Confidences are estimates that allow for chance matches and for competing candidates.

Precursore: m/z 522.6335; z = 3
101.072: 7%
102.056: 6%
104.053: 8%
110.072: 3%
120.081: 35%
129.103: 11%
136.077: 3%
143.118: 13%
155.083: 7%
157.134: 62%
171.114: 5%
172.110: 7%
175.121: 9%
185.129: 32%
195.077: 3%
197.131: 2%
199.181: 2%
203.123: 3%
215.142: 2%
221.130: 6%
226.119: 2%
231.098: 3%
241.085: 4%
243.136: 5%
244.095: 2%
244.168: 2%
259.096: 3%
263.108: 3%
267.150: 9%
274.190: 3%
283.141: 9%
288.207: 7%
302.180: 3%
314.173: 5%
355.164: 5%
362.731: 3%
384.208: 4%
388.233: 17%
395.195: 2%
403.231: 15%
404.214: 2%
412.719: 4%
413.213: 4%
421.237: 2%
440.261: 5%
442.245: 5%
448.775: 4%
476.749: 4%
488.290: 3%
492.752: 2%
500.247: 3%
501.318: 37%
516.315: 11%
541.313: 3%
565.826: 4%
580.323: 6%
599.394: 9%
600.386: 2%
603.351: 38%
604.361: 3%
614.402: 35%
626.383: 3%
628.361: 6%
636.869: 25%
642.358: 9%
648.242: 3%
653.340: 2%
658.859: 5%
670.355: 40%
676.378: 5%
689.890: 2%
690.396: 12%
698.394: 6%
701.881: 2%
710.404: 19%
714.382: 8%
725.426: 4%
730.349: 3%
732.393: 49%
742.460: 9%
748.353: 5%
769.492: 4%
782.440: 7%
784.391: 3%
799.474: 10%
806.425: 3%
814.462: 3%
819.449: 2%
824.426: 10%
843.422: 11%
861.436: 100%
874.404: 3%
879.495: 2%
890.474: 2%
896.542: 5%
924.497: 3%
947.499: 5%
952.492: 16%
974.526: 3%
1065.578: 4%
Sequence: GLDRVEPGQLINVR, very strong, 99%
PTMs: none | Mass error: +6.5 ppm | From protein: 3-isopropylmalate dehydratase large subunit (leuC, A0A1M6E590) | Neutral mass: 1564.879 Da | Specificity: one end was not made by the enzyme | Order not shown by the fragments: G1-L2, D3-R4
Fragment matches:
101.072 imm Q
102.056 imm E
143.118 a_2
171.114 b_2
175.121 y_1
274.190 y_2
283.141 internal-PGQ
384.208 b_7^2
388.233 y_3
412.719 b_8^2
440.261 y_8-17^2
442.245 b_4
448.775 y_8^2
476.749 b_9^2
500.247 internal-DRVE
501.318 y_4
541.313 b_5
614.402 y_5
642.358 a_6
670.355 b_6
698.394 y_12^2
742.460 y_6
806.425 b_8-18
824.426 b_8
896.542 y_8
924.497 a_9
952.492 b_9
1065.578 b_10

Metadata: The sample analysed here came from Desulfofundulus sp. TPOSR. Sample conditions: strain: TPOSR (DSM 110707); genome: GCF_011393055.1; material: cells; treatment: methanol (20 mM) as electron donor; time: mid-exponential phase. Digest: trypsin. Acquisition: HCD on Orbitrap Exploris 480.